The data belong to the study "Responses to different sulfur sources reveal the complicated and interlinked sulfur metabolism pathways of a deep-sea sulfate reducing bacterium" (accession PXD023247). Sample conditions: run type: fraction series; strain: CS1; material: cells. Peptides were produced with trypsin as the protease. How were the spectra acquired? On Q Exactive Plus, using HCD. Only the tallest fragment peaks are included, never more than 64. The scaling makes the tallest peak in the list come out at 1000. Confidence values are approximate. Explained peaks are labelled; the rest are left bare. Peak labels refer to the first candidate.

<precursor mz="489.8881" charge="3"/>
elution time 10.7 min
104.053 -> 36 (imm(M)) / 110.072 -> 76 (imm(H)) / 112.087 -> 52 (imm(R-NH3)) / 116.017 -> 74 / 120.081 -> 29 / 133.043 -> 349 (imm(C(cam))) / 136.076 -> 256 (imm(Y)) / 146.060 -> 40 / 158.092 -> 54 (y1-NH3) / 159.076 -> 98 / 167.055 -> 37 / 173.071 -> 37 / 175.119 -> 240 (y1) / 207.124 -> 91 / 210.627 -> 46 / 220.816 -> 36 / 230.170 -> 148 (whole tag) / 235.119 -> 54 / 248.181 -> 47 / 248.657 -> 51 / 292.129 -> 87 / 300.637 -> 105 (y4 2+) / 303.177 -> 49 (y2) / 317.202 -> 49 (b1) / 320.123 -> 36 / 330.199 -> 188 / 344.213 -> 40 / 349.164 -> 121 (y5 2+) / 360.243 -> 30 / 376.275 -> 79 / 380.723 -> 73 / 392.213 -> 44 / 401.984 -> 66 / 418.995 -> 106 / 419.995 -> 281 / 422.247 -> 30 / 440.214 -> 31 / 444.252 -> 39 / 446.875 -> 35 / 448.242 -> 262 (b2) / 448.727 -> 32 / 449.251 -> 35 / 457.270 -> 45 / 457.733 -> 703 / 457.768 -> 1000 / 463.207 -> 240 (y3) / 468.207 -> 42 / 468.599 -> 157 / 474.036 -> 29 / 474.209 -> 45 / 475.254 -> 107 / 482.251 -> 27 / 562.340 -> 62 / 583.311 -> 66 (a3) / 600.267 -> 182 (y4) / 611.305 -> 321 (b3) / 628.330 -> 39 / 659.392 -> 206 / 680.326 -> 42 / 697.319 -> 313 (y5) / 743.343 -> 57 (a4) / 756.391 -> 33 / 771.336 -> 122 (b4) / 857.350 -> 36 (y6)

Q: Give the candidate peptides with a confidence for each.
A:
1) (tmt)-SMYC(cam)PHC(cam)QR: 99%

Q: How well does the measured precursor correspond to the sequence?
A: Error in ppm: +0.3 (calculated m/z 489.8879).